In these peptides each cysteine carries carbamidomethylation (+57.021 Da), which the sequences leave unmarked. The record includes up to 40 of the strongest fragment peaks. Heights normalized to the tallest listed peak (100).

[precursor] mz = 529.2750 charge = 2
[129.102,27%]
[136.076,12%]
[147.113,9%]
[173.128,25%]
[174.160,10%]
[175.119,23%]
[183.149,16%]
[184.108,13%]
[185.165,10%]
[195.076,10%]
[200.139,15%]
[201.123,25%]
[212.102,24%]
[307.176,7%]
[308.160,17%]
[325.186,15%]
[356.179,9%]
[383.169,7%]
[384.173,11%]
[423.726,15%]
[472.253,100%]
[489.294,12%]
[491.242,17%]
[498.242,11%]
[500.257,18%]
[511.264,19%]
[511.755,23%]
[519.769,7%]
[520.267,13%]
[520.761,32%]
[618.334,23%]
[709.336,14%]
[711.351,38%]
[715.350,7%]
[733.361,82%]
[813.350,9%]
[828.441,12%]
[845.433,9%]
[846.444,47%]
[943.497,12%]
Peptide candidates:
1. NPLDEWKR, 0.99
Modifications: none; Elemental formula: C47H72N14O14; Calculated monoisotopic mass: 1056.5352 Da; Matched intensity: 58%; Bond coverage: 6 of 7; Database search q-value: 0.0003; Precursor neutral mass: 1056.535 Da; Order not shown by the fragments: W6-K7
Identified fragments:
[129.102,27%] ?
[136.076,12%] ?
[147.113,9%] ?
[173.128,25%] ?
[174.160,10%] ?
[175.119,23%] y1
[183.149,16%] ?
[184.108,13%] a2
[185.165,10%] ?
[195.076,10%] b2-17
[200.139,15%] ?
[201.123,25%] ?
[212.102,24%] b2
[307.176,7%] b3-18
[308.160,17%] b3-17
[325.186,15%] b3
[356.179,9%] ?
[383.169,7%] ?
[384.173,11%] ?
[423.726,15%] y6^2
[472.253,100%] y7^2
[489.294,12%] y3
[491.242,17%] ?
[498.242,11%] ?
[500.257,18%] ?
[511.264,19%] ?
[511.755,23%] ?
[519.769,7%] ?
[520.267,13%] precursor-18^2
[520.761,32%] precursor-17^2
[618.334,23%] y4
[709.336,14%] ?
[711.351,38%] ?
[715.350,7%] y5-18
[733.361,82%] y5
[813.350,9%] ?
[828.441,12%] y6-18
[845.433,9%] ?
[846.444,47%] y6
[943.497,12%] y7

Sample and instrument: The material is from Candida albicans. The sample: strain: SC5314; material: biofilm-derived extracellular vesicles; medium: RPMI 1640 with HEPES; time: 48 h biofilm growth. The protease here was trypsin. The measurements were made on Q Exactive HF.